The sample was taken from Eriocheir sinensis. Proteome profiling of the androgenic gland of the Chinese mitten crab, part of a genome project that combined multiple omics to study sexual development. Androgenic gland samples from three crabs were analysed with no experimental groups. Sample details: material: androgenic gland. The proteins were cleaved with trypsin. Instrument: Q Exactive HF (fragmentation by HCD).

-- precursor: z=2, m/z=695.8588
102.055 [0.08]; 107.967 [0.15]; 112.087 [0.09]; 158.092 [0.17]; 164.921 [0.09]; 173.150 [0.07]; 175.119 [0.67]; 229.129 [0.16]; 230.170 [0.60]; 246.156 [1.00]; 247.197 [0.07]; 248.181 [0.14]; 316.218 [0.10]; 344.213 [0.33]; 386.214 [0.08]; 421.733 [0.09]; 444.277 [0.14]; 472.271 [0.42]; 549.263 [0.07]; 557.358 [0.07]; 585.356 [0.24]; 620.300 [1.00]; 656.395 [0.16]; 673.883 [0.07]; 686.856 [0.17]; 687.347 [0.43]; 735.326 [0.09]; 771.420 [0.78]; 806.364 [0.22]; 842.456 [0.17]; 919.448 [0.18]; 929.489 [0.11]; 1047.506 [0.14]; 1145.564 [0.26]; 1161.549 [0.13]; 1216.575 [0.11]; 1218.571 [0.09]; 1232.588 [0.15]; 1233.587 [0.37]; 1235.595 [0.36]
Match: [TMT6plex]-NQLAN[Deamidated]ASSEAR - very high
Elemental formula: C53[13C]4H96N17[15N]O22; Theoretical neutral mass: 1389.7051 Da; Mass error: -1.5 ppm; Intensity explained: 80%; Backbone bonds with an ion: 9 of 10; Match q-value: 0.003; Order taken from the database: S8-E9
Ion assignments: 102.055 immonium E, 112.087 immonium R-17, 158.092 y1-17, 175.119 y1, 229.129 y2-17, 230.170 intact tag, 246.156 y2, 316.218 a1, 344.213 b1, 444.277 a2, 472.271 b2, 549.263 y5, 557.358 a3, 585.356 b3, 620.300 y6, 656.395 b4, 686.856 p-18(2+), 687.347 p-17(2+), 735.326 y7, 771.420 b5, 806.364 y8, 842.456 b6, 919.448 y9, 929.489 b7, 1047.506 y10, 1145.564 b9